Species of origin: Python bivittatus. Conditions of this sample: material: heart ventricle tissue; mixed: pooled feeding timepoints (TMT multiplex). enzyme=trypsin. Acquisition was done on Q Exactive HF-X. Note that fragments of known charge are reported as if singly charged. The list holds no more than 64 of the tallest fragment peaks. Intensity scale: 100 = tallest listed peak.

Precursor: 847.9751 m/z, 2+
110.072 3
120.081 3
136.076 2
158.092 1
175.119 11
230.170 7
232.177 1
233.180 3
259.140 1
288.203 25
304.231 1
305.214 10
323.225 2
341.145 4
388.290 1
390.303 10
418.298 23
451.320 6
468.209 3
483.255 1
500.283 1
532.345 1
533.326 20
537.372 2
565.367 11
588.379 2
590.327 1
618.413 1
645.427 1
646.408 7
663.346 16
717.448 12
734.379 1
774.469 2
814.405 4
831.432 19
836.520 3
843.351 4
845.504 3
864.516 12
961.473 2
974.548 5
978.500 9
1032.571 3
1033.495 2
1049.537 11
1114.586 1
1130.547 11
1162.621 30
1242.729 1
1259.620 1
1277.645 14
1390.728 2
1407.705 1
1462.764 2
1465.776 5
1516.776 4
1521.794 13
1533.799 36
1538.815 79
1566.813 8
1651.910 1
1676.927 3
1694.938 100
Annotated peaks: p at 1694.938; b1 at 418.298; b2 at 533.326; y9 at 831.432; y13 at 1277.645; b4 at 717.448; b5 at 864.516; y11 at 1049.537; y1 at 175.119; a1 at 390.303; whole tag at 305.214; y10 at 978.500; b3 at 646.408; y9-NH3 at 814.405; a5 at 836.520; Imm-F at 120.081; y10-NH3 at 961.473; y1-NH3 at 158.092; y8 at 734.379; a3 at 618.413; y2-NH3 at 259.140; y6 at 590.327
Best candidate: [+304.2071]-LDIAFPGSGGSLTR
ID confidence: high, 99%
Modified residues: a TMTpro tag on the N-terminus | Molecular formula: C69[13C]7H124N18[15N]2O23 | Intensity explained: 47% | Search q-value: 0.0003 | From protein: Integrin beta (ITGB4, A0A9F2QX09) | Species: Python bivittatus | Precursor neutral mass: 1693.936 Da